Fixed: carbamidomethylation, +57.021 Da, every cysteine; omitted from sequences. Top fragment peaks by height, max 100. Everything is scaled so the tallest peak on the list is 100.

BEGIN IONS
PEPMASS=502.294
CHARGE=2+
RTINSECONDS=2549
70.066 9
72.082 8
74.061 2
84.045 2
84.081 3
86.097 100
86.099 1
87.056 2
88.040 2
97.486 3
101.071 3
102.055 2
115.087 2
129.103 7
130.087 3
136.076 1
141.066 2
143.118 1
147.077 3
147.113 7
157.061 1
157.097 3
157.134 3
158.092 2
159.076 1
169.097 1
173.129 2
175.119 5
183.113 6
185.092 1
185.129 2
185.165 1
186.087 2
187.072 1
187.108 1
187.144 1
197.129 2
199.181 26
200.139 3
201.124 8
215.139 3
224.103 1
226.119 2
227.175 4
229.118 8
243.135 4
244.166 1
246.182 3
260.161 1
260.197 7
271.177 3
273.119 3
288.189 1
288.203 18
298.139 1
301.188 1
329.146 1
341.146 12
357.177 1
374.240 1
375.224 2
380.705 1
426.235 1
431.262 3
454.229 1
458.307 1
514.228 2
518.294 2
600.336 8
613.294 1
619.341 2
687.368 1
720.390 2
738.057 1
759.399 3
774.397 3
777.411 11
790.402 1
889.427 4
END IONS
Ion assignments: 147.11 (y1 +K), 246.18 (y2 +V), 374.24 (y3 +Q), 431.26 (y4 +G), 518.29 (y5 +S), 619.34 (y6 +T), 720.39 (y7 +T), 777.41 (y8 +G), 227.18 (b2 +LI), 129.10 (y1-H2O), 130.09 (y1-NH3), 759.40 (y8-H2O), 199.18 (a2), 141.07 (internal-GT-H2O), 158.09 (internal-GQ-CO), 159.08 (internal-GT), 186.09 (internal-GQ), 273.12 (internal-SGQ), 72.08 (imm(V)), 74.06 (imm(T)), 84.05 (imm(Q-NH3)), 84.08 (imm(K-NH3)), 86.10 (imm(L/I)), 101.07 (imm(Q))
Leading candidate: LIGTTSGQVK (confidence 0.99)
Modified residues: none
Monoisotopic mass: 1002.5710 Da
Bonds covered: 8 of 9
Measured neutral mass: 1002.573 Da
Residues whose order the peaks leave open: none

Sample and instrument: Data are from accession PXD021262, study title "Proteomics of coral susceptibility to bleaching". The sample: organism: Montipora capitata; material: coral tissue and skeletal matrix. The proteins underwent trypsin digestion. The peptide ions were fragmented by HCD; the mass spectrometer was Q Exactive.